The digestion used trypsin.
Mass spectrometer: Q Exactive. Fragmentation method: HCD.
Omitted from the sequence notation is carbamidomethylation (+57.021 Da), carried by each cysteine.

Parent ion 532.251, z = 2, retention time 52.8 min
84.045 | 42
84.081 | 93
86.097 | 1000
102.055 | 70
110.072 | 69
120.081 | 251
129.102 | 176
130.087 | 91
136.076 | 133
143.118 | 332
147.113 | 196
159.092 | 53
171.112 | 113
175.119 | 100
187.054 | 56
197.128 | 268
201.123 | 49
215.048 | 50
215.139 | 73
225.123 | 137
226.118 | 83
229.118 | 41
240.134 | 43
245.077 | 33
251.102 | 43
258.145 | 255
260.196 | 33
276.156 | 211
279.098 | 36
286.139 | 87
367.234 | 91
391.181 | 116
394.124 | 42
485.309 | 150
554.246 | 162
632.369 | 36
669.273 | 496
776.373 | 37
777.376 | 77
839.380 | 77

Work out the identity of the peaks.
y1 at 147.11 | y2 at 276.16 | y3 at 391.18 | y4 at 554.25 | y5 at 669.27 | y7 at 839.38 | b2 at 225.12 | y1-H2O at 129.10 | y1-NH3 at 130.09 | y2-H2O at 258.15 | a1 at 84.05 | a2 at 197.13 | internal LG-CO at 143.12 | internal LG at 171.11 | internal LD-CO at 201.12 | internal LD at 229.12 | internal DE at 245.08 | internal DY-CO at 251.10 | internal DY at 279.10 | internal GLD at 286.14 | internal DYD at 394.12 | imm(K-NH3) at 84.08 | imm(L/I) at 86.10 | imm(E) at 102.06 | imm(Y) at 136.08

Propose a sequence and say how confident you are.
[Gln->pyro-Glu]-QLGLDYDEK
Conf.: 99%
Lower-ranked matches: none